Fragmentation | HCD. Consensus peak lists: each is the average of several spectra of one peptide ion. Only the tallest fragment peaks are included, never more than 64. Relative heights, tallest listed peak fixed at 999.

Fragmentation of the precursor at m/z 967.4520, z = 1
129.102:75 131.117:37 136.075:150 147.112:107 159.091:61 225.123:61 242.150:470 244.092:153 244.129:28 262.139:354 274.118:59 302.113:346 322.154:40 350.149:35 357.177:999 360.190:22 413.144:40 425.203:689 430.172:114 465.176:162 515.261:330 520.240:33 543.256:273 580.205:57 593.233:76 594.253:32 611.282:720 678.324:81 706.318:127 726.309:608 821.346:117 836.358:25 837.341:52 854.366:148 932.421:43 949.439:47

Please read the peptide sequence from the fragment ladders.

The precursor is at m/z 967.4520, its charge is 1+, and its neutral mass is 966.445 Da.

y series, read from the C-terminus, beginning at water plus a proton (19.018):
y1 147.112: +128.094 = K
y2 262.139: +115.027 = D
y3 425.203: +163.064 = Y
y4 611.282: +186.079 = W
y5 726.309: +115.027 = D
y6 854.366: +128.057 = Q
Last y ion to MH+: 113.09 = L/I

In the b series, reading runs from the N-terminus and begins at a proton (1.007):
b2 242.150: +241.143 = a gap that may be L/I + Q (this step gives no order)
b3 357.177: +115.027 = D
b4 543.256: +186.079 = W
b5 706.318: +163.062 = Y
b6 821.346: +115.028 = D
The last b ion falls 128.10 short of MH+ minus water, which corresponds to K

The matching peptide is IQDWYDK; 966.445 Da is its calculated mass. Telling L from I takes more than these masses.

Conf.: 0.99
Annotated peaks: b3 357.177, y4 611.282, y3 425.203, y5 726.309, b2 242.150, y2 262.139, int. DW 302.113, a4 515.261, b4 543.256, int. DWY 465.176, int. QD 244.092, imm Y 136.075, y6 854.366, b5 706.318, b6 821.346, int. QDW 430.172, y1 147.112, a5 678.324, int. QDWY 593.233, y1-H2O 129.102, imm W 159.091, int. DW-CO 274.118, int. DWYD 580.205, y6-NH3 837.341, precursor-H2O 949.439, int. WY-CO 322.154, int. WY 350.149, y4-NH3 594.253, y2-H2O 244.129, y6-H2O 836.358